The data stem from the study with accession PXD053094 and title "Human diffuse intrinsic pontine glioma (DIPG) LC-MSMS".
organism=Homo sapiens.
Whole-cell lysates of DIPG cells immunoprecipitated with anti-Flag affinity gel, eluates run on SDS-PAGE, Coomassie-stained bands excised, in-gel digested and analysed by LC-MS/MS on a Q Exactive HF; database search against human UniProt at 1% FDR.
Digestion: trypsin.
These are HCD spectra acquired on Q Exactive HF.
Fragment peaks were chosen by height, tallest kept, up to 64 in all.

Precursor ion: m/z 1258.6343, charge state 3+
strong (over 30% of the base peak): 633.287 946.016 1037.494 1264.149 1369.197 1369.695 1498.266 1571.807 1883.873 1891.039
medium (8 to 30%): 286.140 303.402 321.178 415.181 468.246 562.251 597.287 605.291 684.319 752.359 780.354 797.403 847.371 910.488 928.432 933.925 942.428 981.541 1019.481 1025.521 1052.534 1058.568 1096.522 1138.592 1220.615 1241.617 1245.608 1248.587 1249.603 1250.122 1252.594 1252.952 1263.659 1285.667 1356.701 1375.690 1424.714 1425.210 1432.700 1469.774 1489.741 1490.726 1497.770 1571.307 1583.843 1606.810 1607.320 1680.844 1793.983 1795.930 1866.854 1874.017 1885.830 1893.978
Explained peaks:
mz,ion
321.178,y3
468.246,y4
597.287,y5
684.319,y6
797.403,y7
910.488,y8
1025.521,y9
1138.592,y10
1285.667,y11
1356.701,y12
1469.774,y13
1583.843,y14
1793.983,y16
1891.039,y17
946.016,y17++
1263.659,y23++
1369.197,y25++
1497.770,y27++
1571.307,y28++
1606.810,y29++
286.140,b3
415.181,b4
562.251,b5
633.287,b6
780.354,b7
1037.494,b9
1248.587,b11
1883.873,b17
942.428,b17++
1432.700,b26++
1874.017,y17-NH3
1424.714,y26-H2O++
1425.210,y26-NH3++
1019.481,b9-H2O
1866.854,b17-NH3
933.925,b17-NH3++
605.291,a6
752.359,a7
1252.952,parent-NH3+++
1369.695,y25++ 13C
1498.266,y27++ 13C
1571.807,y28++ 13C
1607.320,y29++ 13C
Candidate peptides:
1) DGIEFAFKEPNPQGESHPPLNLAFLDILSEFSSK, near certain, 99%
Mods: none; Elemental formula: C173H257N41O54; Bond coverage: 21 of 33; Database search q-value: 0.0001; Taxon: Homo sapiens; Stretches of unproven order: D1-I3, K8-E9, P10-N11, P12-H17, P19-L20, S32-K34